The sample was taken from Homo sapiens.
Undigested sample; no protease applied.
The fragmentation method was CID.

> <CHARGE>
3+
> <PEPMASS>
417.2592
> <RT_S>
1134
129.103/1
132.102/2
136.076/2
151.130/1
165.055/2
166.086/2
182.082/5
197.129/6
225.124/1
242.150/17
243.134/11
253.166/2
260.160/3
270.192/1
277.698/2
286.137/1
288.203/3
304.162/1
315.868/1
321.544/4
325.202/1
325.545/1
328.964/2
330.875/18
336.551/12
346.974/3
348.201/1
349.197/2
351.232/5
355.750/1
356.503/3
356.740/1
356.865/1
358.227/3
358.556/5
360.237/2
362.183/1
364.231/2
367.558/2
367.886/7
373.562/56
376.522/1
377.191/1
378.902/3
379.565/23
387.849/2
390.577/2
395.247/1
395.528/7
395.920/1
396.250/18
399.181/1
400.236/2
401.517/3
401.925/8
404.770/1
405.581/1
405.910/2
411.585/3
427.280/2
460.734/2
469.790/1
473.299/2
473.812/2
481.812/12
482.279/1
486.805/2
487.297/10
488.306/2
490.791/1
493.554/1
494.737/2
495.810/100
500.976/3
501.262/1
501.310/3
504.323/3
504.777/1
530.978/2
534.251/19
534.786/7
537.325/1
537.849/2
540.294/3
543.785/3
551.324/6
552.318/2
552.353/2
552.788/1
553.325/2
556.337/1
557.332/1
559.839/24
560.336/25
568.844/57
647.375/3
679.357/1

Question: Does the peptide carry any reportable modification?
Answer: No reportable modification.

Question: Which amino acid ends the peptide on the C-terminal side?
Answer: Leucine or isoleucine (L/I).

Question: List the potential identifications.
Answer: LRKRWIHQL
Chance of being right: 99%
Could also be: none found

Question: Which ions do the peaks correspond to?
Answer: 132.102 [y1]; 242.150 [y2-H2O]; 243.134 [y2-NH3]; 253.166 [b2-NH3]; 260.160 [y2]; 270.192 [b2]; 277.698 [b4(2+)]; 379.565 [y8(3+)]; 411.585 [prec-NH3(3+)]; 427.280 [b6(2+)]; 482.279 [y7-NH3(2+)]; 486.805 [b7-H2O(2+)]; 487.297 [b7-NH3(2+)]; 490.791 [y7(2+)]; 495.810 [b7(2+)]; 551.324 [b8-NH3(2+)]; 559.839 [b8(2+)]; 560.336 [y8-NH3(2+)]; 568.844 [y8(2+)]; 679.357 [y5-NH3]